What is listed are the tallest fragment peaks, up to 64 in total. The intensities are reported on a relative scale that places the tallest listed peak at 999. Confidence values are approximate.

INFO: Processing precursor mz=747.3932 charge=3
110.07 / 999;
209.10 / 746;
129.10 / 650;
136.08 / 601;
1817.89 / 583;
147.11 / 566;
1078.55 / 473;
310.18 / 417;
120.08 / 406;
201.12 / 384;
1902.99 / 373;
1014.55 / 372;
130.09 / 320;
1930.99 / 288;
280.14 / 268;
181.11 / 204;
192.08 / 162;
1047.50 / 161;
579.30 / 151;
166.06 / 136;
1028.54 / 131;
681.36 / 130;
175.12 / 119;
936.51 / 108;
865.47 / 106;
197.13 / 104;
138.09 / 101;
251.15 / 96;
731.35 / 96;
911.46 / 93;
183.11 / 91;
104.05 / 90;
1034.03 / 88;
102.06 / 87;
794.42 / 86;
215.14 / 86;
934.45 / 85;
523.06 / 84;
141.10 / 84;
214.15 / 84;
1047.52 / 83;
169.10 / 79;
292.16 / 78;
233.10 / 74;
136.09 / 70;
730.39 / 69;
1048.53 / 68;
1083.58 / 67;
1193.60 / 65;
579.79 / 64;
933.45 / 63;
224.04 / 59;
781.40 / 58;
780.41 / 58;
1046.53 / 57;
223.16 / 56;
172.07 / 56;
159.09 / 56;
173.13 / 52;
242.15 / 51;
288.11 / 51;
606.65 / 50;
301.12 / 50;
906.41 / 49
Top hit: RRGESLSIEEFAALSNGLYK (90%)
Modified residues: none | Formula: C98H158N28O32 | Theoretical neutral mass: 2239.1597 Da | Matched intensity: 45% | Bonds covered: 8 of 19 | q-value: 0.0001 | Species: Bacillus subtilis | Precursor neutral mass: 2239.158 Da | Order taken from the database: R1-E9, A13-L14, S15-G17
Explained peaks: 102.06 imm. E, 120.08 imm. F, 129.10 y1-H2O, 130.09 y1-NH3, 136.08 imm. Y, 147.11 y1, 292.16 y2-H2O, 310.18 y2, 579.30 b10++, 681.36 y6, 780.41 b14++, 865.47 y8, 936.51 y9, 1028.54 b9, 1034.03 y19-NH3++, 1047.52 b19++, 1083.58 y10, 1817.89 b17, 1902.99 a18, 1930.99 b18

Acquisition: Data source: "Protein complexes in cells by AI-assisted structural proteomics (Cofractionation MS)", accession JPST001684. In terms of species, the sample is from Bacillus subtilis subsp. subtilis str. 168. Experimental condition: strain: 168. Proteolysis: trypsin. The instrument used was Q Exactive.